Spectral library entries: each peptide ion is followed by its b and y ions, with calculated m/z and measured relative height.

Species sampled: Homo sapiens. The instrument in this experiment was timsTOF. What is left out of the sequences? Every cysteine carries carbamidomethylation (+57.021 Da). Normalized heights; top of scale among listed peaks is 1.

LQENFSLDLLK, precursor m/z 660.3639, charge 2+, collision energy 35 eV
1078.578  1.00 [y9]
1060.531  0.68 [b9]
488.308  0.63 [y4]
688.424  0.62 [y6]
371.193  0.61 [b3]
242.150  0.58 [b2]
949.535  0.48 [y8]
601.392  0.48 [y5]
485.235  0.40 [b4]
719.336  0.40 [b6]
373.281  0.37 [y3]
835.492  0.36 [y7]
632.304  0.29 [b5]
947.447  0.29 [b8]
1206.636  0.24 [y10]
1173.615  0.22 [b10]

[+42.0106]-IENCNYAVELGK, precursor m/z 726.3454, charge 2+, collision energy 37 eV
446.261  1.00 [y4]
779.430  0.73 [y7]
616.366  0.72 [y6]
545.329  0.62 [y5]
285.145  0.60 [b2]
1296.589  0.58 [y11]
1053.503  0.47 [y9]
317.218  0.45 [y3]
673.261  0.45 [b5]
836.324  0.39 [b6]
1167.546  0.35 [y10]
907.361  0.31 [b7]
399.187  0.25 [b3]
559.218  0.25 [b4]
893.473  0.20 [y8]
1006.430  0.19 [b8]

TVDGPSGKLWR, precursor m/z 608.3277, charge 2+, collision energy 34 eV
746.431  1.00 [y6]
1015.532  0.93 [y9]
602.377  0.84 [y4]
316.150  0.69 [b3]
843.484  0.67 [y7]
474.282  0.63 [y3]
900.505  0.61 [y8]
659.399  0.60 [y5]
361.198  0.48 [y2]
742.373  0.41 [b8]
373.172  0.25 [b4]

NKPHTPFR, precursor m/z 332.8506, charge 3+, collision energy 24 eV
419.240  1.00 [y3]
322.187  0.37 [y2]
520.288  0.37 [y4]
289.656  0.33 [b5(2+)]
657.347  0.32 [y5]
477.257  0.23 [b4]
754.399  0.16 [y6]

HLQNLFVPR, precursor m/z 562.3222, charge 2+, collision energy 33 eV
873.494  1.00 [y7]
272.172  0.96 [y2]
986.578  0.78 [y8]
745.436  0.69 [y6]
631.393  0.49 [y5]
518.309  0.40 [y4]
606.336  0.38 [b5]
852.473  0.35 [b7]
251.150  0.24 [b2]

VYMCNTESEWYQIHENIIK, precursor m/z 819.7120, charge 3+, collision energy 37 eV
263.139  1.00 [b2]
579.319  0.98 [y9(2+)]
1097.998  0.98 [y17(2+)]
433.758  0.88 [y7(2+)]
497.788  0.84 [y8(2+)]
1032.478  0.84 [y16(2+)]
952.463  0.75 [y15(2+)]
1179.530  0.63 [y18(2+)]
616.366  0.53 [y5]
780.396  0.43 [y12(2+)]
487.324  0.38 [y4]

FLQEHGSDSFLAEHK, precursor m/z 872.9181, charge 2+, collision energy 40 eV
518.261  1.00 [b4]
1148.501  0.97 [b10]
831.436  0.92 [y7]
484.251  0.89 [y4]
597.336  0.88 [y5]
799.373  0.85 [b7]
712.341  0.73 [b6]
655.320  0.67 [b5]
389.218  0.65 [b3]
1227.575  0.56 [y11]
1461.664  0.56 [b13]
1090.516  0.54 [y10]
1484.676  0.36 [y13]
1033.495  0.33 [y9]
914.400  0.28 [b8]
1261.585  0.27 [b11]

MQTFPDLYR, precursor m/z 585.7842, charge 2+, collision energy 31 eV
663.346  1.00 [y5]
810.414  0.62 [y6]
338.182  0.60 [y2]
260.106  0.57 [b2]
911.462  0.29 [y7]
1039.521  0.29 [y8]
451.266  0.27 [y3]
361.154  0.23 [b3]

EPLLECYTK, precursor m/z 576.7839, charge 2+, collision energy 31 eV
700.297  1.00 [y5]
926.465  0.66 [y7]
813.381  0.60 [y6]
453.271  0.44 [b4]
571.254  0.35 [y4]
411.224  0.28 [y3]
1023.518  0.27 [y8]

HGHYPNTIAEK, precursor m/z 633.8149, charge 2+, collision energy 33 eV
332.147  1.00 [b3]
935.483  0.90 [y8]
1072.542  0.89 [y9]
706.306  0.81 [b6]
991.474  0.78 [b9]
1120.517  0.65 [b10]
347.193  0.65 [y3]
772.420  0.64 [y7]
807.353  0.52 [b7]
495.210  0.48 [b4]
561.324  0.48 [y5]
920.437  0.47 [b8]
592.263  0.25 [b5]

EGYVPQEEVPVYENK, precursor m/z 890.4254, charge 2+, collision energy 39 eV
350.135  1.00 [b3]
1106.536  0.58 [y9]
977.494  0.53 [y8]
1234.595  0.48 [y10]
932.400  0.47 [b8]
449.203  0.41 [b4]
1031.468  0.39 [b9]
553.262  0.36 [y4]
803.357  0.35 [b7]
749.383  0.32 [y6]
674.314  0.31 [b6]
1430.716  0.29 [y12]
1390.652  0.24 [b12]
848.451  0.17 [y7]
1331.648  0.16 [y11]

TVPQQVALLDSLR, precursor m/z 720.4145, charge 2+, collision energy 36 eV
1014.594  1.00 [y9]
603.346  0.41 [y5]
886.536  0.40 [y8]
1239.706  0.40 [y11]
490.262  0.33 [y4]
787.467  0.32 [y7]
554.293  0.29 [b5]
716.430  0.23 [y6]
375.235  0.19 [y3]
724.399  0.17 [b7]
837.483  0.16 [b8]
1142.653  0.12 [y10]
653.362  0.11 [b6]

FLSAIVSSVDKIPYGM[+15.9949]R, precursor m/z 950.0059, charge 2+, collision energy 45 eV
261.160  1.00 [b2]
1367.699  0.80 [y12]
1019.541  0.65 [b10]
532.313  0.64 [b5]
639.292  0.61 [y5]
1268.630  0.58 [y11]
1260.720  0.57 [b12]

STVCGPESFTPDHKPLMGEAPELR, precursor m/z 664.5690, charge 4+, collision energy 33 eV
514.298  1.00 [y4]
795.409  0.60 [y14(2+)]
1104.541  0.46 [y20(2+)]
288.155  0.40 [b3]
771.400  0.37 [y7]
1112.577  0.35 [y10]
902.440  0.30 [y8]
689.369  0.19 [y12(2+)]